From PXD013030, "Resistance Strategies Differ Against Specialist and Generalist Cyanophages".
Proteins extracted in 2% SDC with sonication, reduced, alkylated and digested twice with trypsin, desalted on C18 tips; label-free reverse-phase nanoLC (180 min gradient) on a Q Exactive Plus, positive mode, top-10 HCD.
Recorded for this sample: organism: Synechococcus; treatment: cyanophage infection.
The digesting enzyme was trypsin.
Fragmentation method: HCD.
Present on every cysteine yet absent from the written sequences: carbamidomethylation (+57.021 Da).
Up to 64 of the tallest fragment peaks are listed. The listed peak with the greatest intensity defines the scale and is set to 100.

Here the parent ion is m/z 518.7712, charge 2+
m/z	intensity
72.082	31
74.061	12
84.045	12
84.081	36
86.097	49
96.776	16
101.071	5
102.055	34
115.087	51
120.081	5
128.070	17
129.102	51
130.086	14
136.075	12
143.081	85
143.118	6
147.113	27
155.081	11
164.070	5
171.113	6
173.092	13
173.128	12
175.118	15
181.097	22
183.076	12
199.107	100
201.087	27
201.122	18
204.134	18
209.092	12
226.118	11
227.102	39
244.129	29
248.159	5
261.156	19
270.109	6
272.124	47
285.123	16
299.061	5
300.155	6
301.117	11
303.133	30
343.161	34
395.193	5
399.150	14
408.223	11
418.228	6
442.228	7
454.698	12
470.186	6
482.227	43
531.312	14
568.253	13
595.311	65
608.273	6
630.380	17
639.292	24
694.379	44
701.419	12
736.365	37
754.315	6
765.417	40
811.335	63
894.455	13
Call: AAEAVLSM(ox)TK (confidence 99%)
Mods: oxidation on M8
Backbone bonds with an ion: 8 of 9
Neutral mass: 1035.528 Da
Peak assignments: 147.113 = y1, 248.159 = y2, 395.193 = y3, 482.227 = y4, 595.311 = y5, 694.379 = y6, 765.417 = y7, 894.455 = y8, 143.081 = b2, 272.124 = b3, 343.161 = b4, 442.228 = b5, 129.102 = y1-H2O, 130.086 = y1-NH3, 418.228 = y4-CH4SO, 531.312 = y5-CH4SO, 630.380 = y6-CH4SO, 701.419 = y7-CH4SO, 115.087 = a2, 244.129 = a3, 143.118 = internal AV-CO, 171.113 = internal AV, 173.092 = internal AE-CO, 173.128 = internal LS-CO, 183.076 = internal AE-H2O, 201.087 = internal AE, 201.122 = internal LS, 300.155 = internal EAV, 72.082 = imm. V, 74.061 = imm. T, 84.045 = imm. E-H2O, 84.081 = imm. K-NH3, 86.097 = imm. L/I, 102.055 = imm. E